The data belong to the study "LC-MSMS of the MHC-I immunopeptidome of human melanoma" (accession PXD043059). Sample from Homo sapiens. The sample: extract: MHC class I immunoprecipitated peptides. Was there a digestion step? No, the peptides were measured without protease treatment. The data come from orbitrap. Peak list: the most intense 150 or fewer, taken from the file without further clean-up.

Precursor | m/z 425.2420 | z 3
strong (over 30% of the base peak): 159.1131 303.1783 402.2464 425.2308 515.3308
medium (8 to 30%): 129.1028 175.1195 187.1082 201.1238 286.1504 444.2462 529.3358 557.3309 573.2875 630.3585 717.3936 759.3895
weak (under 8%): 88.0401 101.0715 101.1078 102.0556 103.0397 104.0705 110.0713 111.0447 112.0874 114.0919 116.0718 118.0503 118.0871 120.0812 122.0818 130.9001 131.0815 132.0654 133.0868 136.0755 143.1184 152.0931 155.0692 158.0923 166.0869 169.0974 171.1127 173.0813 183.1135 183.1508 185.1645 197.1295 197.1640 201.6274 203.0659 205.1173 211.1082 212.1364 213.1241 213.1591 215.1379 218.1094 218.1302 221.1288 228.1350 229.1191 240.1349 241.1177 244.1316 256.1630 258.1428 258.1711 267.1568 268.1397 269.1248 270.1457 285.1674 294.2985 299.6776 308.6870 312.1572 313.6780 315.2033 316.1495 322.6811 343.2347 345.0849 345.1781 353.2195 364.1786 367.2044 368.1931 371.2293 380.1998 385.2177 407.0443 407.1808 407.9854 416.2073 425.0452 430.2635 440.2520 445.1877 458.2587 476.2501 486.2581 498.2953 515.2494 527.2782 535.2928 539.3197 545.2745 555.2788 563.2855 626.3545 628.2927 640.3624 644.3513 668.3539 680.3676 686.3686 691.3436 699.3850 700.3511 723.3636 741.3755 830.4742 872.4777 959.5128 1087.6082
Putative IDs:
#1 SVKEISDIVQR	confident
Modified residues: none | Molecular formula: C54H96N16O19 | Calculated mass: 1272.7038 Da | Error: +0.3 ppm | Bonds covered: 9 of 10 | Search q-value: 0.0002 | Protein match: Tyrosine-protein kinase ABL1 (ABL1, P00519) | Measured neutral mass: 1272.704 Da | Residues whose order the peaks leave open: S1-V2
Peak assignments:
  175.1195 y1
  303.1783 y2
  152.0931 y2++
  402.2464 y3
  515.3308 y4
  258.1711 y4++
  630.3585 y5
  717.3936 y6
  830.4742 y7
  959.5128 y8
  1087.6082 y9
  187.1082 b2
  315.2033 b3
  444.2462 b4
  557.3309 b5
  322.6811 b6++
  759.3895 b7
  380.1998 b7++
  872.4777 b8
  158.0923 y1-NH3
  285.1674 y2-H2O
  286.1504 y2-NH3
  385.2177 y3-NH3
  699.3850 y6-H2O
  169.0974 b2-H2O
  539.3197 b5-H2O
  626.3545 b6-H2O
  313.6780 b6-H2O++
  741.3755 b7-H2O
  159.1131 a2
  529.3358 a5
  183.1135 internal IS-H2O
  185.1645 internal IV-CO
  201.1238 internal IS
  203.0659 internal SD
  213.1591 internal IV
  228.1350 internal VQ
  229.1191 internal DI
  316.1495 internal ISD
  353.2195 internal KEI-H2O
  371.2293 internal KEI
  458.2587 internal KEIS
  88.0401 imm. D
  101.0715 imm. Q
  101.1078 imm. K
  102.0556 imm. E
  112.0874 imm. R-NH3